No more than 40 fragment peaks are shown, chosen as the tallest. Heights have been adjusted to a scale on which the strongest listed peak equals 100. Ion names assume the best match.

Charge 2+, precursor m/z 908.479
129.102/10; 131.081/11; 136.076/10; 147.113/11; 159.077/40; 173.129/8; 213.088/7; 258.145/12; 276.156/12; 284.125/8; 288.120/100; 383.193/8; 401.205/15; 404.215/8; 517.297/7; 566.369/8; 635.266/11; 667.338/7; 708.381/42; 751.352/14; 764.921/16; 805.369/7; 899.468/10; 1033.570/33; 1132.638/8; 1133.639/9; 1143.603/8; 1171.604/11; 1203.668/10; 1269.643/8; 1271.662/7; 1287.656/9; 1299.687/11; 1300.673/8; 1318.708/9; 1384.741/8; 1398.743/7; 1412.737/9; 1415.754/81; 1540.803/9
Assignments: 129.102: y1-18 | 131.081: a2 | 147.113: y1 | 159.077: b2 | 258.145: y2-18 | 276.156: y2 | 288.120: b3 | 383.193: b4-18 | 401.205: b4 | 404.215: y3 | 517.297: y4 | 635.266: b6 | 708.381: y13(2+) | 764.921: y14(2+) | 805.369: b8 | 899.468: precursor-18(2+) | 1143.603: a12 | 1171.604: b12 | 1318.708: y12 | 1384.741: a14 | 1412.737: b14 | 1415.754: y13 | 1540.803: b15
Top candidate: SAELPDAVGPIVQLQEK with a sodium ion in place of a proton (+21.982 Da); the site is not settled (90%)
Protein: KH domain-containing RNA-binding protein QKI (QKI, Q96PU8) | Protein positions: 69-85

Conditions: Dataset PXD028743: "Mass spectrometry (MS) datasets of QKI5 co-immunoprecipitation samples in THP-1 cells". In terms of species, the sample is from Homo sapiens. The sample: strain: THP-1; material: nuclear lysate; treatment: anti-QKI5 immunoprecipitation. Digest: trypsin. The measurements used Q Exactive as the mass spectrometer and HCD for fragmentation.